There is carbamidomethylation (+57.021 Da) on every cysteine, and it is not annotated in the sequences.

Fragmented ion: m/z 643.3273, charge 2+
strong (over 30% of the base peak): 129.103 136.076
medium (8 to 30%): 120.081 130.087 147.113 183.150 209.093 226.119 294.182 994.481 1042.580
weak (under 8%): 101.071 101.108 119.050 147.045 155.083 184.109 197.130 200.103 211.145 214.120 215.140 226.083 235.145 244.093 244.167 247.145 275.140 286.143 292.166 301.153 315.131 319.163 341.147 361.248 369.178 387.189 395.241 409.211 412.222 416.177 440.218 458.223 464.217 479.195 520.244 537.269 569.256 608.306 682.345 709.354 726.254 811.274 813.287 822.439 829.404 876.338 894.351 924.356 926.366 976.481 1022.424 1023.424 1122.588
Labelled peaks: 147.11 is y1, 294.18 is y2, 409.21 is y3, 537.27 is y4, 608.31 is y5, 709.35 is y6, 822.44 is y7, 994.48 is y9, 1122.59 is y10, 292.17 is b2, 464.22 is b4, 129.10 is y1-H2O, 130.09 is y1-NH3, 520.24 is y4-NH3, 976.48 is y9-H2O, 275.14 is b2-NH3, 286.14 is int(GDL), 301.15 is int(KGD), 315.13 is int(AQD), 387.19 is int(GDLT), 416.18 is int(TAQD), 101.07 is Q immonium, 101.11 is K immonium, 120.08 is F immonium, 136.08 is Y immonium
Best match: YKGDLTAQDFK
Confidence: almost certain
Runners-up: none in contention
Modified residues: none; Molecular formula: C58H88N14O19; Calculated monoisotopic mass: 1284.6350 Da; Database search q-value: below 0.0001; Source protein: Uncharacterized protein (HMPREF9195_00544, A0AA87NTT5); Location: 300-310

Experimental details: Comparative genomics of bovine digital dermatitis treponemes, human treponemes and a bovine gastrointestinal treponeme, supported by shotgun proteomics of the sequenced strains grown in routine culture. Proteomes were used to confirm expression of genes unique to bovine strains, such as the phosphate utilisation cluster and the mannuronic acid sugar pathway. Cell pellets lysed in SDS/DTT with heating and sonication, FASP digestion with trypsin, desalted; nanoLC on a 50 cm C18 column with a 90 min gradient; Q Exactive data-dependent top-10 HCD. Proteins were subjected to digestion with trypsin. Tandem mass spectra were obtained on Q Exactive.